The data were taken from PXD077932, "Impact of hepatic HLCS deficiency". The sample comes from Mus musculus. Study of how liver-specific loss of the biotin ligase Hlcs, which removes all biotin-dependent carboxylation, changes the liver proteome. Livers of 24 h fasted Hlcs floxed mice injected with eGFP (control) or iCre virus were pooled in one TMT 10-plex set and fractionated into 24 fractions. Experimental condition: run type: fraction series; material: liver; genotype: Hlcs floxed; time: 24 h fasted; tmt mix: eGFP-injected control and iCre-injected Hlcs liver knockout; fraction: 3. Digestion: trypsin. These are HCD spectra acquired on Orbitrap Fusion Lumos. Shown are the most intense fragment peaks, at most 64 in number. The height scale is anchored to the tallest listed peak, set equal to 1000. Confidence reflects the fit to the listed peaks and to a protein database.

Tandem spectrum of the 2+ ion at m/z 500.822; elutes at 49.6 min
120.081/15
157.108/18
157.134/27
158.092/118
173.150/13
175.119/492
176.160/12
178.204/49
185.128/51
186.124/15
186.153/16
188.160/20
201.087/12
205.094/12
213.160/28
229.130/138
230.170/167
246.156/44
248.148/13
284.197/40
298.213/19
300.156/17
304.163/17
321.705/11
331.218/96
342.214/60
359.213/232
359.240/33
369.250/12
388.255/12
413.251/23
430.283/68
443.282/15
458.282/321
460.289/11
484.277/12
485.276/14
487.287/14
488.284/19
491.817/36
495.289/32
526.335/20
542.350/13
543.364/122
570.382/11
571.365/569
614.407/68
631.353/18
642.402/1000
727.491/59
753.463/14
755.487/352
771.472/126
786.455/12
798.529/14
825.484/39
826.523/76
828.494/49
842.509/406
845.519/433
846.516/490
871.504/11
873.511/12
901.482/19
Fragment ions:
- y1-H2O, 157.108
- int. LA-CO, 157.134
- y1-NH3, 158.092
- y1, 175.119
- int. LA, 185.128
- int. VL, 213.160
- y2-NH3, 229.130
- cleaved tag, 230.170
- y2, 246.156
- int. VLA, 284.197
- int. LAL, 298.213
- a1, 331.218
- y3-NH3, 342.214
- b1, 359.213
- y3, 359.240
- int. LALA, 369.250
- y4-NH3, 413.251
- b2, 458.282
- precursor-H2O^2+, 491.817
- y5-NH3, 526.335
- y5, 543.364
- b3, 571.365
- a4, 614.407
- b4, 642.402
- a5, 727.491
- b5, 755.487
- a6, 798.529
- b6, 826.523
Matches:
1) (+229.16)-EVLALAR (98%)
Calculated monoisotopic mass: 999.6280 Da
Backbone bonds with an ion: 6 of 6
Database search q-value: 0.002